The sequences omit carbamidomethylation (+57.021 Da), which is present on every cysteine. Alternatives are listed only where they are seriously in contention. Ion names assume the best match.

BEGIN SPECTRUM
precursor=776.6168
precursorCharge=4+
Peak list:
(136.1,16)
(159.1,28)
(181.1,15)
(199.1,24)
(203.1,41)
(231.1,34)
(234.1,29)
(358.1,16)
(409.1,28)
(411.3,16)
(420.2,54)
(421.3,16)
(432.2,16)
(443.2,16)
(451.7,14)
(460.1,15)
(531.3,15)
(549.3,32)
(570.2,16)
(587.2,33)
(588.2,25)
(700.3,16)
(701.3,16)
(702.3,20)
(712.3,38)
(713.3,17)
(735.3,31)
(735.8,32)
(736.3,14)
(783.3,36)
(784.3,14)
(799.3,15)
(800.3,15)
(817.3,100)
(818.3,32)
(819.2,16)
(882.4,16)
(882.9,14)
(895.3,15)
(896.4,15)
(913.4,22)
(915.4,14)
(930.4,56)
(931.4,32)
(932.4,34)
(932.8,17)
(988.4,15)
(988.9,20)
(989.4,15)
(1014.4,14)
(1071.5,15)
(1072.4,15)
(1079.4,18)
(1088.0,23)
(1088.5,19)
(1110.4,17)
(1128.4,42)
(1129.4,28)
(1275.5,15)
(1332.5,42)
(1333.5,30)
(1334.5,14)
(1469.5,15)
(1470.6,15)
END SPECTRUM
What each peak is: [(136.1, "Y immonium"), (159.1, "W immonium"), (203.1, "a2"), (231.1, "b2"), (234.1, "y2"), (409.1, "b7^2"), (420.2, "y3"), (421.3, "y3+i"), (443.2, "b4-NH3"), (460.1, "b4"), (531.3, "y4-H2O"), (549.3, "y4"), (570.2, "b5-H2O"), (702.3, "b6"), (712.3, "y5"), (713.3, "y5+i"), (735.8, "y14^2"), (783.3, "y6"), (784.3, "y6+i"), (799.3, "b7-H2O"), (817.3, "b7"), (818.3, "b7+i"), (882.9, "y16^2"), (913.4, "b8-NH3"), (915.4, "b16^2"), (930.4, "b8"), (931.4, "b8+i"), (932.4, "y17^2"), (988.4, "y18^2 or b17^2"), (1014.4, "y9"), (1071.5, "y10"), (1088.0, "y20^2"), (1110.4, "b10-H2O or y11-H2O"), (1128.4, "y11"), (1129.4, "y11+i"), (1275.5, "y12"), (1332.5, "y13"), (1333.5, "y13+i"), (1469.5, "y14"), (1470.6, "y14+i")]
Ranked matches:
* TENDKNDLPTLVFFHGFGGGSSAYEWSK, 99%
Mods: none
Theoretical neutral mass: 3102.4359 Da
Precursor error: +0.7 ppm
Intensity explained: 72%
Bonds covered: 18 of 27
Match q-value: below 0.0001
Protein: Alpha/beta hydrolase fold (Tery_3663, Q10YE9)
Precursor neutral mass: 3102.438 Da
Order taken from the database: T1-E2, N3-D4, K5-N6, P9-L11, G20-S22, S27-K28

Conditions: The material is from Trichodesmium erythraeum IMS101. Recorded for this sample: strain: IMS101. Digest: trypsin. Mass spectrometer: Orbitrap Fusion. Expect fragment mass errors of up to 0.5 m/z.